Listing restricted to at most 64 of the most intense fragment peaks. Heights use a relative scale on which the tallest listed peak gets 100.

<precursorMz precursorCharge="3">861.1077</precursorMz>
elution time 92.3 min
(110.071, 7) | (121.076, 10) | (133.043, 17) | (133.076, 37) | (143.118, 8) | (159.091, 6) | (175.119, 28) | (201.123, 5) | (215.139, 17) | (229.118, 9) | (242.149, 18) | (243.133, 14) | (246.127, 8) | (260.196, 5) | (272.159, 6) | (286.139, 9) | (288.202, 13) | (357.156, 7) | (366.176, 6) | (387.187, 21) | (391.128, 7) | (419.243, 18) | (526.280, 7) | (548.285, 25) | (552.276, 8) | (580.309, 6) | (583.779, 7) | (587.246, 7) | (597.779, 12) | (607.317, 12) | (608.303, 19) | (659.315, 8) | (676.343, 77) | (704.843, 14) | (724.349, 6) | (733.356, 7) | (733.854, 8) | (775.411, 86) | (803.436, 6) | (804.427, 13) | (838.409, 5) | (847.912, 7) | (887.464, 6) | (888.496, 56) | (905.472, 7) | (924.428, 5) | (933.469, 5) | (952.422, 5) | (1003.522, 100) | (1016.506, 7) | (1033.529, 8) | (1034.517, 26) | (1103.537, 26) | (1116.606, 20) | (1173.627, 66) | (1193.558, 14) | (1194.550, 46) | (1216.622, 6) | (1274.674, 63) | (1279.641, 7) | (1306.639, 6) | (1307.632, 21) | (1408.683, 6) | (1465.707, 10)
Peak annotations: 110.071: Imm-H, 133.043: Imm-C(cam), 175.119: y1, 201.123: internal-VT, 215.139: a2, 229.118: internal-Q[Deamidated]V, 243.133: b2, 272.159: internal-ITG, 286.139: internal-GLD, 288.202: y2, 366.176: internal-VEH, 387.187: internal-TGLD, 391.128: internal-TEC[Carbamidomethyl], 419.243: y3, 548.285: y4, 580.309: a5, 587.246: internal-PVTEC[Carbamidomethyl], 597.779: b10++, 608.303: b5, 659.315: y5-NH3, 676.343: y5, 704.843: b12++, 724.349: b13-H2O++, 733.356: b13++, 733.854: b13++ iso1, 775.411: y6, 804.427: b7, 838.409: b15-H2O++, 887.464: b8-H2O, 888.496: y7, 905.472: b8, 1003.522: y8, 1016.506: b9-H2O, 1034.517: b9, 1116.606: y9, 1173.627: y10, 1194.550: b10, 1274.674: y11, 1279.641: a11, 1307.632: b11, 1408.683: b12, 1465.707: b13
Best hit: LQ[Deamidated]VEHPVTEC[Carbamidomethyl]ITGLDLVQEMIR, probability 0.95
Elemental formula: C111H185N29O37S2 | Monoisotopic mass: 2580.2928 Da | Intensity explained: 80% | Bonds covered: 17 of 21 | Observed mass: 2580.301 Da | Order taken from the database: L1-Q2, V3-H5, P6-V7

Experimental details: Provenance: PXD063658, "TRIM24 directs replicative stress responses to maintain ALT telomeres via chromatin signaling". Source species: Homo sapiens. The sample: material: cells; extract: streptavidin pull-down of biotinylated proteins. Digestion was done with trypsin. Fragmentation was carried out by HCD, with Orbitrap Fusion Lumos as the instrument.